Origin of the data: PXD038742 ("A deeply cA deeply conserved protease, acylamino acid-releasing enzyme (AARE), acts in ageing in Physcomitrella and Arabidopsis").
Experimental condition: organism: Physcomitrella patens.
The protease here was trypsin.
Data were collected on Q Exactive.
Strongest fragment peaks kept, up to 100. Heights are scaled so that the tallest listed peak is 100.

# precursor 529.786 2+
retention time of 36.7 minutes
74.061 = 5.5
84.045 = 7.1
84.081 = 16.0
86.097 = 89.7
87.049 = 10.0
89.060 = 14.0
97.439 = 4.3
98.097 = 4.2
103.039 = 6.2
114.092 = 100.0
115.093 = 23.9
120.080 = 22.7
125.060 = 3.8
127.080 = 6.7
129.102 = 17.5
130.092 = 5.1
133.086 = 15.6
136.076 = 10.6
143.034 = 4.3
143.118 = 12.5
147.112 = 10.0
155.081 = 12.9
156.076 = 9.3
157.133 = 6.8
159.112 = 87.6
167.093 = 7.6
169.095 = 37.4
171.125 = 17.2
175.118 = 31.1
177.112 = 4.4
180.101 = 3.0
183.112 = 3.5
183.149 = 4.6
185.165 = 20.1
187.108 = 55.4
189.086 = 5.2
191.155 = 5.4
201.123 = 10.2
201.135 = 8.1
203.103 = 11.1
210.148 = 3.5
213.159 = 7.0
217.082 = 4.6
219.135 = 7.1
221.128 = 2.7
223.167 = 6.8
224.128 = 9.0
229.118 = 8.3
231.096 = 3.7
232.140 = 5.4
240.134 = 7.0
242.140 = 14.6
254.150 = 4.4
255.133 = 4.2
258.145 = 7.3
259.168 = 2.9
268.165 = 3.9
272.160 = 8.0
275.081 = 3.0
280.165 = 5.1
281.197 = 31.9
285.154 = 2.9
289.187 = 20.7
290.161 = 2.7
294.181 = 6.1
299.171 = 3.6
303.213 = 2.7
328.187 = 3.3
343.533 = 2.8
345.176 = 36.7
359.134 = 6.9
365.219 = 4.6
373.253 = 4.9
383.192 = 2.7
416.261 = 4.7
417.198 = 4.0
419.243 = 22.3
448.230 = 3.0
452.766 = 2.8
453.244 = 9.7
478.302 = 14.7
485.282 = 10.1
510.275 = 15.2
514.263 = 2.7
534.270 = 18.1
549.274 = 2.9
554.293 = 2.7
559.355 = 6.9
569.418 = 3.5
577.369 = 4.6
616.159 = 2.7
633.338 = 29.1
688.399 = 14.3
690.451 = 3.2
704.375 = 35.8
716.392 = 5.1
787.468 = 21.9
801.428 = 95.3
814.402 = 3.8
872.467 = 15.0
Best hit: SVAPAVDMLR
Reliability: confident
PTMs: none
Formula: C45H79N13O14S
Explained intensity: 40%
Bonds covered: 7 of 9
Source protein: Coatomer subunit alpha (LOC112288608, A0A2K1JUI4)
Protein positions: 171-180
Observed mass: 1057.557 Da
Order not shown by the fragments: S1-V2, M8-L9
Explained peaks:
86.097	immonium L/I
159.112	a2
169.095	b2-18
175.118	y1
187.108	b2
240.134	b3-18
258.145	b3
268.165	int VAP
383.192	int PAVD
419.243	y3
534.270	y4
633.338	y5
704.375	y6
801.428	y7
872.467	y8
Probably mixed in: TAVVESLALR/2 at m/z 529.81, with b3 272.160, y5 559.355, y6 688.399, y7 787.468